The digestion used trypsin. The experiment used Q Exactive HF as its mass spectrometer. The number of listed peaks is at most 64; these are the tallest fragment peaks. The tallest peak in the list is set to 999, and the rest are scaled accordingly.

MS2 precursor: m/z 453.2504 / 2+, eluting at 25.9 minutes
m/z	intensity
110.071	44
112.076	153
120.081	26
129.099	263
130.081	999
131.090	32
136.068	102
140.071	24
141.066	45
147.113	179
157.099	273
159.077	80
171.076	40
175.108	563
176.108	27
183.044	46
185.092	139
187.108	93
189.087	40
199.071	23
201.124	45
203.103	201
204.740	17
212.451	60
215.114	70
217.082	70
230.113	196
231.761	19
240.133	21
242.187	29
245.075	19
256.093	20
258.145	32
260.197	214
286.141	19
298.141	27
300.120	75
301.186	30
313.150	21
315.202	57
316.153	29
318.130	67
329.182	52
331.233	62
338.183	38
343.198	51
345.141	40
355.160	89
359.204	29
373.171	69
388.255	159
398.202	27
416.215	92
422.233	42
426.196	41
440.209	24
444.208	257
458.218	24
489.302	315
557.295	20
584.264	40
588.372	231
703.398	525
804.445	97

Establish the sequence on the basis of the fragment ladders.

At charge 2+, a precursor m/z of 453.2504 gives a neutral mass of 904.486 Da.

y series | from C-terminus | start H2O + H+ (19.018):
y1 147.113: +128.095 = K
y2 260.197: +113.084 = L/I
y3 331.233: +71.036 = A
y4 388.255: +57.022 = G
y5 489.302: +101.047 = T
y6 588.372: +99.070 = V
y7 703.398: +115.026 = D
y8 804.445: +101.047 = T
MH+ minus the last y ion: 101.05 = T

b-ion ladder, read starting at the N-terminus, from a single proton (1.007):
b2 203.103: +202.096 = a gap, perhaps A + M, or T + T
b3 318.130: +115.027 = D

Sequence matched: TTDVTGAIK (theoretical mass 904.487 Da). Caveat: nothing in these steps tells L from I.

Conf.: 99%
Marked peaks:
ion	m/z
y1	147.113
y2	260.197
y3	331.233
y4	388.255
y5	489.302
y6	588.372
y7	703.398
y8	804.445
b2	203.103
b3	318.130
y2-H2O	242.187
y7-H2O 2+	343.198
b2-H2O	185.092
b3-H2O	300.120
a2	175.108
internal-TG-H2O	141.066
internal-TG	159.077
internal-TD-CO	189.087
internal-TD-H2O	199.071
internal-VT	201.124
internal-TD	217.082
internal-TGA	230.113
internal-VTG-H2O	240.133
internal-VTG	258.145
internal-TDV-H2O	298.141
internal-TDV	316.153
internal-VTGA	329.182
internal-DVTG	373.171